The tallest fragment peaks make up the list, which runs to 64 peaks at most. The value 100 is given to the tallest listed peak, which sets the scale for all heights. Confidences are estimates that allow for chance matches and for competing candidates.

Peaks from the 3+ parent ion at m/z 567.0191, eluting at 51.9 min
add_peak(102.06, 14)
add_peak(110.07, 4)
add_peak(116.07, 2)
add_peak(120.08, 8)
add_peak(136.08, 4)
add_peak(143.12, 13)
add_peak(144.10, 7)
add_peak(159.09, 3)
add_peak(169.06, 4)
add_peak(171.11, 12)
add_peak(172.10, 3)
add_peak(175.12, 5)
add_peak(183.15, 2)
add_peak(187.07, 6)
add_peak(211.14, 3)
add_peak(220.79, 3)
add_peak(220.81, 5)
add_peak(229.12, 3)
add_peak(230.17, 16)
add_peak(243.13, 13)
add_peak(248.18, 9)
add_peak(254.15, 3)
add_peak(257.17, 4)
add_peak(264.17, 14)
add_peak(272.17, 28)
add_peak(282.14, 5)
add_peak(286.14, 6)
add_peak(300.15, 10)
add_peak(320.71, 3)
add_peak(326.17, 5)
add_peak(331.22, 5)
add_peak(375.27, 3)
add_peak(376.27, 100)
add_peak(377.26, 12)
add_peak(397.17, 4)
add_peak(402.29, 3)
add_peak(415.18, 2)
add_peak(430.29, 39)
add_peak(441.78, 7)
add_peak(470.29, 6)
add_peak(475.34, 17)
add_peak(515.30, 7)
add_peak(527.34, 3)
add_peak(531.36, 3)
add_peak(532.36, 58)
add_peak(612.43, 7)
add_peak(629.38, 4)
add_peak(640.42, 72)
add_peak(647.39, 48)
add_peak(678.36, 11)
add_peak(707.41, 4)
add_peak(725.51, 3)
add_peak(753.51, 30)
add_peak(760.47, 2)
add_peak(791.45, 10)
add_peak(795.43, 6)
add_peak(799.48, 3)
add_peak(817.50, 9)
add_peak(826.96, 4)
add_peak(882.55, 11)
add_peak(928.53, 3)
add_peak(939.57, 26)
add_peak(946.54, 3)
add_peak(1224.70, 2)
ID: [TMT6plex]-TVPILEGLDGVK[TMT6plex], probability 99%
Elemental formula: C72[13C]8H137N15[15N]2O22; Error: +1.3 ppm; Share of listed intensity explained: 75%; Bonds covered: 11 of 11; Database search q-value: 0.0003
Explained peaks:
- immonium E, 102.06
- internal GL-CO, 143.12
- internal EG-H2O, 169.06
- internal GL, 171.11
- internal PI-CO, 183.15
- internal EG, 187.07
- internal PI, 211.14
- internal LD, 229.12
- intact tag, 230.17
- internal LE, 243.13
- internal LEG-H2O, 282.14
- internal GLD, 286.14
- internal LEG, 300.15
- b(1), 331.22
- y(1), 376.27
- a(2), 402.29
- internal EGLD, 415.18
- b(2), 430.29
- y(2), 475.34
- b(3), 527.34
- y(3), 532.36
- a(4), 612.43
- y(4)-H2O, 629.38
- b(4), 640.42
- y(4), 647.39
- a(5), 725.51
- b(5), 753.51
- y(5), 760.47
- y(6)-H2O, 799.48
- y(6), 817.50
- b(6), 882.55
- y(7)-H2O, 928.53
- b(7), 939.57
- y(7), 946.54
- b(10), 1224.70

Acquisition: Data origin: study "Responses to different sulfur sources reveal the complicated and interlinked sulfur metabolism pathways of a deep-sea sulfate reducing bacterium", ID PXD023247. Sample species: Oceanidesulfovibrio marinus. Sample details: run type: fraction series; strain: CS1; material: cells. Digestion was done with trypsin. Spectra were recorded on Q Exactive Plus using HCD fragmentation.